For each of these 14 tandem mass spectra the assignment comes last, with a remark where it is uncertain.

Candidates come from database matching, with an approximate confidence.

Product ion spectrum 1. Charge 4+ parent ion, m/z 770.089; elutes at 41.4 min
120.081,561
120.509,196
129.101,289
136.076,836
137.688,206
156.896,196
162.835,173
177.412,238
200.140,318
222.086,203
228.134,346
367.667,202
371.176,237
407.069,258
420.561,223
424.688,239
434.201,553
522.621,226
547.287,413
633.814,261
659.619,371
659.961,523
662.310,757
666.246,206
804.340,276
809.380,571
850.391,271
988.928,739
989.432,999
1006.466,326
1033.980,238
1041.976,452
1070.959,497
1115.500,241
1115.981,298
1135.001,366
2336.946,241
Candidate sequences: {"PC[Carbamidomethyl]LPEHNPYRPSYSYDYEFDLGSDR": 0.90}
Formula: C137H189N35O45S
Explained intensity: 52%
Cleavages seen: 8 of 24
Species: Homo sapiens
Precursor neutral mass: 3076.327 Da
Explained peaks: {"120.081": "Imm-F", "136.076": "Imm-Y", "367.667": "b6^2+", "371.176": "b3", "424.688": "b7^2+", "434.201": "y4", "547.287": "y5", "659.619": "b16^3+", "662.310": "y6", "809.380": "y7", "988.928": "b16^2+", "989.432": "b16^2+ isotope", "1115.500": "y18^2+", "1135.001": "b18^2+"}

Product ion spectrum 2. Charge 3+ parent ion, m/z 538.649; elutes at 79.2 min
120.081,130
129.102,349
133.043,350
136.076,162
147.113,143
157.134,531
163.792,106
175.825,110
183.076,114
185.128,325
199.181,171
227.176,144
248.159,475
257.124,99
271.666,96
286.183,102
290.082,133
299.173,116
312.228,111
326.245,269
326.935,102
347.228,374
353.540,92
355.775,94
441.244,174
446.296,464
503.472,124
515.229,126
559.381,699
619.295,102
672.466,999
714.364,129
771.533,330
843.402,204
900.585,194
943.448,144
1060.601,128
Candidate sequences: {"ALAQGLC[Carbamidomethyl]EVLLVVTK": 0.99}
Formula: C72H128N18O21S
Explained intensity: 81%
Cleavages seen: 11 of 14
Species: Homo sapiens
Precursor neutral mass: 1612.925 Da
Explained peaks: {"129.102": "y1-H2O", "133.043": "Imm-C(cam)", "147.113": "y1", "157.134": "a2", "185.128": "b2", "199.181": "internal LL-CO", "227.176": "internal LL", "248.159": "y2", "257.124": "internal AQG", "290.082": "internal C[Carbamidomethyl]E", "299.173": "internal QGL", "312.228": "internal LVV", "326.245": "internal VLL", "347.228": "y3", "441.244": "b5", "446.296": "y4", "559.381": "y5", "672.466": "y6", "714.364": "b7", "771.533": "y7", "843.402": "b8", "900.585": "y8", "1060.601": "y9"}

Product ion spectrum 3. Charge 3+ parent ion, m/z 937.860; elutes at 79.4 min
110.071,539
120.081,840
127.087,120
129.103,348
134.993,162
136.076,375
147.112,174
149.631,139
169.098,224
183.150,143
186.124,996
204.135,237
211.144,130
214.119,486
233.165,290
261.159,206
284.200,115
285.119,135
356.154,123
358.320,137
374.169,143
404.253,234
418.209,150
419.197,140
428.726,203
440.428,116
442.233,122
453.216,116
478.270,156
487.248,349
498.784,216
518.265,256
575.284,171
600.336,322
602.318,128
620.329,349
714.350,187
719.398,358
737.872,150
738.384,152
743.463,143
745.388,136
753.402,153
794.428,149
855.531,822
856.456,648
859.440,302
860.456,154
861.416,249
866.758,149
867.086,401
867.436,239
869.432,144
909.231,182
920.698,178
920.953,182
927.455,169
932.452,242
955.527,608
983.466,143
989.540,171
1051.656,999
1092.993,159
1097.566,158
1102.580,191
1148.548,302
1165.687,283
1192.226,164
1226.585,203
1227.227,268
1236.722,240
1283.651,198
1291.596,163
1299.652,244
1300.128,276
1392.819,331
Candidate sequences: {"NSTALISTIPGTYVGVANPVPASLLLNK picked at isotope +1": 0.90}
Formula: C127H212N32O39
Explained intensity: 29%
Cleavages seen: 11 of 27
Species: Homo sapiens
Precursor neutral mass: 2810.558 Da (M+1 peak)
Explained peaks: {"129.103": "y1-H2O", "136.076": "Imm-Y", "147.112": "y1", "261.159": "y2", "285.119": "b3-H2O", "356.154": "b4-H2O", "374.169": "b4", "487.248": "b5", "575.284": "internal PGTYVG", "600.336": "b6", "855.531": "y8", "955.527": "y19^2+", "1051.656": "y10", "1165.687": "y11", "1236.722": "y12", "1392.819": "y14"}

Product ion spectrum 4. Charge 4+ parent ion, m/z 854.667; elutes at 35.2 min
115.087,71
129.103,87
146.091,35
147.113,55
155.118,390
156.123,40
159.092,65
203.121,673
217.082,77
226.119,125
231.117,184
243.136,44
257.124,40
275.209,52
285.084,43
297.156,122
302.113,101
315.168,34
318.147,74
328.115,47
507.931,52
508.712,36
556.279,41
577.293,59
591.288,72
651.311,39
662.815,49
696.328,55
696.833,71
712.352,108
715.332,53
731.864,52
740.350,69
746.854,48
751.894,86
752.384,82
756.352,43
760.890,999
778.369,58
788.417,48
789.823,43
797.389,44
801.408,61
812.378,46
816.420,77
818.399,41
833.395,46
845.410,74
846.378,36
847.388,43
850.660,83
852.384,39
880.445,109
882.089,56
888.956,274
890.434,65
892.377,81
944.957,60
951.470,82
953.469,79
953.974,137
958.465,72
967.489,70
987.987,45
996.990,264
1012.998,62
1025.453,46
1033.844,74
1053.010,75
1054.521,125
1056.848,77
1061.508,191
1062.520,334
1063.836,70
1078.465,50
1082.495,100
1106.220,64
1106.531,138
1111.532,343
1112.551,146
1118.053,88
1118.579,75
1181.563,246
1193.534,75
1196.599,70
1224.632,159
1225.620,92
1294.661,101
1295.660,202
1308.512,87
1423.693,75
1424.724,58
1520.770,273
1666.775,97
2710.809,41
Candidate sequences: {"VMSNLVEHN[Deamidated]GVLESEAGQPQALGSSGTC[Carbamidomethyl]SSLKK": 0.80, "VMSN[Deamidated]LVEHNGVLESEAGQPQALGSSGTC[Carbamidomethyl]SSLKK": 0.15}
Too few site-determining ions to place the modification firmly.
Species: Homo sapiens
Precursor neutral mass: 3414.639 Da
Explained peaks (best match): {"129.103": "y1-H2O", "147.113": "y1", "203.121": "a2", "217.082": "internal ES", "226.119": "internal QP", "231.117": "b2", "243.136": "internal LE", "257.124": "internal AGQ", "275.209": "y2", "297.156": "internal PQA", "315.168": "internal SNL", "318.147": "b3", "556.279": "y11^2+", "591.288": "b11^2+", "712.352": "b13^2+", "746.854": "b14-H2O^2+", "751.894": "y15-H2O^2+", "752.384": "y15-NH3^2+", "756.352": "b7-NH3", "760.890": "y15^2+", "816.420": "y16-NH3^2+", "847.388": "b16-NH3^2+", "880.445": "y8", "888.956": "y18^2+", "944.957": "y19-NH3^2+", "953.469": "y19^2+", "953.974": "y19^2+ isotope", "967.489": "y9", "987.987": "y20-H2O^2+", "996.990": "b19^2+", "1053.010": "y21-NH3^2+", "1054.521": "y10", "1061.508": "y21^2+", "1062.520": "y31^3+", "1082.495": "b10", "1111.532": "y11", "1118.053": "y22^2+", "1181.563": "b11", "1224.632": "y12", "1294.661": "b12", "1295.660": "y13", "1423.693": "b13", "1520.770": "y15"}

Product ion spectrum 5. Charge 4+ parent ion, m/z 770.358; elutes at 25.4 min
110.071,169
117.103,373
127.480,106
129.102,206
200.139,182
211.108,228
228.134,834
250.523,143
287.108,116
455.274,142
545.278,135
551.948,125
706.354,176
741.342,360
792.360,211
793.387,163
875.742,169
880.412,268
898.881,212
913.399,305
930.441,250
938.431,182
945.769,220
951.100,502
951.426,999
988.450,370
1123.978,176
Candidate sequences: {"VQIDTFKENEN[Deamidated]GEYTEHLHSASC[Carbamidomethyl]QIK": 0.75, "VQIDTFKEN[Deamidated]ENGEYTEHLHSASC[Carbamidomethyl]QIK": 0.10}
Too few site-determining ions to place the modification firmly.
Species: Homo sapiens
Precursor neutral mass: 3077.403 Da
Explained peaks (best match): {"110.071": "Imm-H", "129.102": "y1-H2O", "200.139": "a2", "211.108": "b2-NH3", "228.134": "b2", "706.354": "y6", "792.360": "y20^3+", "793.387": "y7", "880.412": "y15^2+", "913.399": "y23^3+", "930.441": "y8", "951.100": "y24^3+", "951.426": "y24^3+ isotope", "1123.978": "y19^2+"}

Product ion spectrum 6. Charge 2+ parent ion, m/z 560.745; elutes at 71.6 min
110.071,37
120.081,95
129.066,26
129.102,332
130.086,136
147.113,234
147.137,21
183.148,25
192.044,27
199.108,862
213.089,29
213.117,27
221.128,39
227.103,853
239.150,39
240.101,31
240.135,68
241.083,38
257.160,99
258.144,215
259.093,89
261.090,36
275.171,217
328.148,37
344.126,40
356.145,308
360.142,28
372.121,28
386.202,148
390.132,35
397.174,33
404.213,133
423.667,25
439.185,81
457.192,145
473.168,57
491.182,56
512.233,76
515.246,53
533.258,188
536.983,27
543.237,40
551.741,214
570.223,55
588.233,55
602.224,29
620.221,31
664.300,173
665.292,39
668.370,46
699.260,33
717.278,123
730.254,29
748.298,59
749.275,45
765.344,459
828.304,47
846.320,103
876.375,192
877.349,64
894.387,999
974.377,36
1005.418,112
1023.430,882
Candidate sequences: {"PEETMEEQK": 0.99}
Formula: C45H73N11O20S
Explained intensity: 88%
Cleavages seen: 8 of 8
Species: Homo sapiens
Precursor neutral mass: 1119.475 Da
Explained peaks: {"129.102": "y1-H2O", "130.086": "y1-NH3", "147.113": "y1", "199.108": "a2", "227.103": "b2", "241.083": "internal EE-H2O", "257.160": "y2-H2O", "258.144": "y2-NH3", "259.093": "internal EE", "261.090": "internal ME", "275.171": "y2", "328.148": "a3", "356.145": "b3", "360.142": "internal EET", "372.121": "internal MEE-H2O", "386.202": "y3-H2O", "390.132": "internal MEE", "404.213": "y3", "439.185": "b4-H2O", "457.192": "b4", "491.182": "internal EETM", "515.246": "y4-H2O", "533.258": "y4", "551.741": "p-H2O^2+", "570.223": "b5-H2O", "588.233": "b5", "664.300": "y5", "699.260": "b6-H2O", "717.278": "b6", "765.344": "y6", "828.304": "b7-H2O", "846.320": "b7", "876.375": "y7-H2O", "894.387": "y7", "974.377": "b8", "1005.418": "y8-H2O", "1023.430": "y8"}

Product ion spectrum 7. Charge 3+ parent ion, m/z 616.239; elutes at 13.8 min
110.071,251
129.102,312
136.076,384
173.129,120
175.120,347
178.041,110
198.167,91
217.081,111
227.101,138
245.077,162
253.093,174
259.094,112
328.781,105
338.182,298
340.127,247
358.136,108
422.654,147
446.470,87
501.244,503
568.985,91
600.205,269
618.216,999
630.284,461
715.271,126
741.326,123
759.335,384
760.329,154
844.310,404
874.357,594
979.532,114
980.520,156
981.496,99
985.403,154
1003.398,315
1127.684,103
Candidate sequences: {"SN[Deamidated]HYDPEEDEEYYR": 0.95}
Formula: C79H103N19O33
Explained intensity: 82%
Cleavages seen: 10 of 13
Species: Homo sapiens
Precursor neutral mass: 1845.695 Da
Explained peaks: {"110.071": "Imm-H", "136.076": "Imm-Y", "175.120": "y1", "217.081": "internal ED-CO", "227.101": "internal PE", "245.077": "internal ED", "253.093": "internal N[Deamidated]H", "259.094": "internal EE", "338.182": "y2", "340.127": "b3", "358.136": "b6^2+", "422.654": "b7^2+", "501.244": "y3", "600.205": "b5-H2O", "618.216": "b5", "630.284": "y4", "715.271": "b6", "741.326": "y5-H2O", "759.335": "y5", "844.310": "b7", "874.357": "y6", "985.403": "y7-H2O", "1003.398": "y7"}

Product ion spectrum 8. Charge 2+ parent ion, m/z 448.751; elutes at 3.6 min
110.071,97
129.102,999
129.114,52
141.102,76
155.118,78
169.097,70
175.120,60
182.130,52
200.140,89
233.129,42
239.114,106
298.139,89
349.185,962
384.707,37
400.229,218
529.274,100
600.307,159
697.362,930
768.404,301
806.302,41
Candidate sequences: {"KAPAAPADR": 0.99}
Formula: C38H65N13O12
Explained intensity: 63%
Cleavages seen: 5 of 8
Species: Homo sapiens
Precursor neutral mass: 895.487 Da
Explained peaks: {"129.114": "Imm-R", "141.102": "internal AP-CO", "169.097": "internal AP", "175.120": "y1", "182.130": "b2-H2O", "200.140": "b2", "349.185": "y7^2+", "384.707": "y8^2+", "529.274": "y5", "600.307": "y6", "697.362": "y7", "768.404": "y8"}

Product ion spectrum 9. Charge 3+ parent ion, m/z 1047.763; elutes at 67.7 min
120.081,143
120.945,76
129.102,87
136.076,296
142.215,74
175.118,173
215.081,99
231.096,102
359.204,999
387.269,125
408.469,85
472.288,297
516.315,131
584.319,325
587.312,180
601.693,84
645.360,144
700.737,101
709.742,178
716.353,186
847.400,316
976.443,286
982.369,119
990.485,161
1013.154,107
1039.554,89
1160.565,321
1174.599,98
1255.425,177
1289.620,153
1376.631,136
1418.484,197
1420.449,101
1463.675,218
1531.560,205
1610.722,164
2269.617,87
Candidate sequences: {"TDSTHS[Phospho]SNESEYIFSSEIAEMEDIPSR": 0.25, "TDS[Phospho]THSSNESEYIFSSEIAEMEDIPSR": 0.25, "TDSTHSS[Phospho]NESEYIFSSEIAEMEDIPSR": 0.25, "TDSTHSSNES[Phospho]EYIFSSEIAEMEDIPSR": 0.10, "other": 0.15}
Too few site-determining ions to place the modification firmly.
Species: Homo sapiens
Precursor neutral mass: 3140.267 Da
Explained peaks (best match): {"120.081": "Imm-F", "136.076": "Imm-Y", "175.118": "y1", "359.204": "y3", "472.288": "y4", "587.312": "y5", "700.737": "b12-H2O^2+", "709.742": "b12^2+", "716.353": "y6", "847.400": "y7", "976.443": "y8", "982.369": "b17-H2O^2+", "1160.565": "y10", "1255.425": "b11", "1289.620": "y11", "1376.631": "y12", "1418.484": "b12", "1463.675": "y13", "1531.560": "b13", "1610.722": "y14"}

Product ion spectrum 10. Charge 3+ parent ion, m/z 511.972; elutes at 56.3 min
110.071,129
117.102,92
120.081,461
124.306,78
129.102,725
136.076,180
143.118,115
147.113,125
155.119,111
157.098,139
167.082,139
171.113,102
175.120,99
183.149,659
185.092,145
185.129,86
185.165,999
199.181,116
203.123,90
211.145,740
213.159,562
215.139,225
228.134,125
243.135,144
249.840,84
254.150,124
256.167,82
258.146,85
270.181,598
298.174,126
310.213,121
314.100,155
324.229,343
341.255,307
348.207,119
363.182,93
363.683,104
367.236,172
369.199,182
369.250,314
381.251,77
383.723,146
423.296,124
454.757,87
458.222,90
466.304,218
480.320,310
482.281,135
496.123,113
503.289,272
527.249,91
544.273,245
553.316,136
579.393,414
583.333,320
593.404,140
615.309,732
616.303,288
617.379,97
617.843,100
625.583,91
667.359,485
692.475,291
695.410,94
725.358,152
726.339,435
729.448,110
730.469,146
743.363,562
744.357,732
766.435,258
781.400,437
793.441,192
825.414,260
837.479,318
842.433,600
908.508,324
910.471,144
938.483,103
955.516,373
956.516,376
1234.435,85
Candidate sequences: {"VLGVPIIVQAS[Dehydrated]QAEK": 0.75, "VLGVPIIVQASQAE[Dehydrated]K": 0.15}
Too few site-determining ions to place the modification firmly.
Species: Homo sapiens
Precursor neutral mass: 1532.894 Da
Explained peaks (best match): {"129.102": "y1-H2O", "147.113": "y1", "185.165": "a2", "213.159": "b2", "254.150": "internal GVP", "258.146": "y2-H2O", "270.181": "b3", "310.213": "internal VPI", "324.229": "internal PII", "341.255": "a4", "363.182": "y7-H2O^2+", "367.236": "internal LGVP", "369.250": "b4", "423.296": "internal VPII", "458.222": "y4-NH3", "466.304": "b5", "527.249": "y5-NH3", "544.273": "y5", "579.393": "b6", "583.333": "y11^2+", "615.309": "y6", "692.475": "b7", "725.358": "y7-H2O", "726.339": "y7-NH3", "743.363": "y7", "825.414": "y8-NH3", "842.433": "y8", "938.483": "y9-NH3", "955.516": "y9", "956.516": "y9 isotope"}

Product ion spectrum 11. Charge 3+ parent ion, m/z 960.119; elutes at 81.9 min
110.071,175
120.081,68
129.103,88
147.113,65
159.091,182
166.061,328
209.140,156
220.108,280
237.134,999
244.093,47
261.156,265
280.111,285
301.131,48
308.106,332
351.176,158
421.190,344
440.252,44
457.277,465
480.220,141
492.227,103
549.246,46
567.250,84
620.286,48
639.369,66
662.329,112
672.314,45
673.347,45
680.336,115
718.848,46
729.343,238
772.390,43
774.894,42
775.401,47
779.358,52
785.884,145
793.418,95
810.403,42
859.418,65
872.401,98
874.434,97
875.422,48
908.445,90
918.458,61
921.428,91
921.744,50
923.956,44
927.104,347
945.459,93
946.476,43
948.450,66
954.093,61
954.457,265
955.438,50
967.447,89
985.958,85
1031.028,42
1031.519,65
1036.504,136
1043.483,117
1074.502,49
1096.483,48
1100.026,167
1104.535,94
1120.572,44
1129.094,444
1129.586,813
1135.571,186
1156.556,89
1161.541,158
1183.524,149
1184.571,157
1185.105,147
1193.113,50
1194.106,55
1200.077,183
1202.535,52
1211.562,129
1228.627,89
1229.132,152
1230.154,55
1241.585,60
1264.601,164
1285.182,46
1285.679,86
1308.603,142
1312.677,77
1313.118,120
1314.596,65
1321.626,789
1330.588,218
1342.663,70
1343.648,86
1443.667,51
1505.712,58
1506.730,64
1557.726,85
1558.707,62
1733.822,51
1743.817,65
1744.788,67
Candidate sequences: {"VHNESILDQVWNIFSEASNSEPVNK with a sodium ion in place of a proton (+21.982 Da) (unlocalised)": 0.90}
Species: Homo sapiens
Precursor neutral mass: 2877.335 Da
Explained peaks: {"110.071": "Imm-H", "120.081": "Imm-F", "129.103": "y1-H2O", "147.113": "y1", "159.091": "Imm-W", "209.140": "a2", "237.134": "b2", "244.093": "internal NE", "261.156": "y2", "301.131": "internal WN", "351.176": "b3", "440.252": "y4-NH3", "457.277": "y4", "480.220": "b4", "549.246": "b5-H2O", "567.250": "b5", "662.329": "b6-H2O", "673.347": "y6", "680.336": "b6", "774.894": "b13^2+", "775.401": "b7-H2O", "779.358": "y14^2+", "793.418": "b7", "872.401": "y15^2+", "874.434": "y8", "908.445": "b8", "927.104": "y24^3+", "945.459": "y9", "954.457": "p-NH3^3+", "967.447": "b16^2+", "985.958": "y17^2+", "1036.504": "b9", "1043.483": "y18^2+", "1096.483": "y10", "1100.026": "y19^2+", "1135.571": "b10", "1156.556": "y20^2+", "1183.524": "y11", "1200.077": "y21^2+", "1202.535": "b21-H2O^2+", "1211.562": "b21^2+", "1264.601": "y22^2+", "1313.118": "y23-NH3^2+", "1321.626": "y23^2+", "1330.588": "y12", "1443.667": "y13", "1557.726": "y14", "1743.817": "y15"}

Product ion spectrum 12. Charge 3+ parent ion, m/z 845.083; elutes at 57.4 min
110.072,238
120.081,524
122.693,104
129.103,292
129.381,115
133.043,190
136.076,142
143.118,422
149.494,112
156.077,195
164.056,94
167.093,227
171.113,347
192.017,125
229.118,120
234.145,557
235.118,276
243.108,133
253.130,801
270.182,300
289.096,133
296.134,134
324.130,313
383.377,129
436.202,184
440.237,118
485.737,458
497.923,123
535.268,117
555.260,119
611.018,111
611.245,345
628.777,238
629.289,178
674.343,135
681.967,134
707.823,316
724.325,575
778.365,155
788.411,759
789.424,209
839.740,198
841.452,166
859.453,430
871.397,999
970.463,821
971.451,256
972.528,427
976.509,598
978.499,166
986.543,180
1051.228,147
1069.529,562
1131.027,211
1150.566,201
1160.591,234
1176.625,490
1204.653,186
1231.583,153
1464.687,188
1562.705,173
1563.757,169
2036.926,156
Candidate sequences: {"H[Carbamidomethyl]ESAEIFVVC[Carbamidomethyl]QGFLAPDKVDSK": 0.45, "HE[Carbamidomethyl]SAEIFVVC[Carbamidomethyl]QGFLAPDKVDSK": 0.25, "other": 0.30}
Too few site-determining ions to place the modification firmly.
Precursor neutral mass: 2532.227 Da
Explained peaks (best match): {"110.072": "Imm-H", "120.081": "Imm-F", "129.103": "y1-H2O", "133.043": "Imm-C(cam)", "167.093": "a1", "234.145": "y2", "289.096": "internal C[Carbamidomethyl]Q", "296.134": "a2", "324.130": "b2", "436.202": "b7^2+", "485.737": "b8^2+", "535.268": "b9^2+", "611.245": "b5", "674.343": "y6-NH3", "707.823": "b12^2+", "724.325": "b6", "788.411": "y7", "841.452": "y8-H2O", "859.453": "y8", "871.397": "b7", "970.463": "b8", "972.528": "y9", "1069.529": "b9", "1150.566": "b20^2+", "1176.625": "y11", "1563.757": "y14"}

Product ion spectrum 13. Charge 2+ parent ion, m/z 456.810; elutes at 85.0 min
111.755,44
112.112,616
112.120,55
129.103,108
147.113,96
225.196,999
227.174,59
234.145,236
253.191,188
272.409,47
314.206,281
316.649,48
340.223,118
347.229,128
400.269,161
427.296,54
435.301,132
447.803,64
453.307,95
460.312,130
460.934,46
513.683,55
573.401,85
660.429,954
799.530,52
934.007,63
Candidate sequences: none found
Precursor neutral mass: 911.605 Da

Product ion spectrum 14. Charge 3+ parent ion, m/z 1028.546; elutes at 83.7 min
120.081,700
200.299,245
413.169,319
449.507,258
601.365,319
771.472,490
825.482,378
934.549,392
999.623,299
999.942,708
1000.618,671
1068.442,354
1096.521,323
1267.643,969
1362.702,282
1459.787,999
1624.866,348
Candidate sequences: {"[Delta:H(2)C(2)]-KLDVTIEPSEEPLFPADELYGIVGANLK": 0.25, "other": 0.75}
Precursor neutral mass: 3082.616 Da
Explained peaks: {"120.081": "Imm-F", "413.169": "internal PADE", "601.365": "y6", "771.472": "y8", "825.482": "b7", "934.549": "y9", "1267.643": "b11", "1362.702": "y13", "1459.787": "y14", "1624.866": "b14"}

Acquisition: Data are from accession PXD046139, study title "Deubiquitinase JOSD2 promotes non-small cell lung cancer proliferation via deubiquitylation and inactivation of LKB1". Organism(s): Homo sapiens. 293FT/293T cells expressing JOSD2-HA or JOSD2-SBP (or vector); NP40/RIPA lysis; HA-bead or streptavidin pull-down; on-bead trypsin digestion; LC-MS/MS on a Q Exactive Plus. Recorded for this sample: material: cell lysate affinity pull-down. For digestion, trypsin was used. Which instrument and fragmentation? Q Exactive Plus and HCD.